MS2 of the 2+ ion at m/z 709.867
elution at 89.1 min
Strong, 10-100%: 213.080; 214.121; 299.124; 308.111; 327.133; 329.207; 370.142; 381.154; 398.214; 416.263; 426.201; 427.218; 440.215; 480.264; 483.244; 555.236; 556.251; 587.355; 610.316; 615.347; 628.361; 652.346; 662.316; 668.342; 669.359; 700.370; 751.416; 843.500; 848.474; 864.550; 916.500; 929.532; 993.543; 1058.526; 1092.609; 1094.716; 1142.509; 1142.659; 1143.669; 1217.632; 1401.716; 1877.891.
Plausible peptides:
  DPNVEITAVSM[Oxidation]VK [high]
Modifications: oxidation on M11 | Theoretical neutral mass: 1417.7123 Da | Precursor neutral mass: 1417.719 Da | Order not fixed by the main ion series: P2-N3, T7-K13
Matched peaks: 327.133: b3; 426.201: b4; 440.215: int(PNVE); 555.236: b5; 652.346: y12^2; 668.342: b6; 751.416: y7; 929.532: y9-64; 993.543: y9; 1092.609: y10

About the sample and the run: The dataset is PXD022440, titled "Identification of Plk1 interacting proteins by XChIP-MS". Sample: Xenopus laevis. Sample details: material: chromatin immunoprecipitate from sperm nuclei replicated in egg extract; extract: formaldehyde cross-linked chromatin immunoprecipitation, in-gel tryptic digest. Digest: trypsin. Spectrometer: TripleTOF 4600.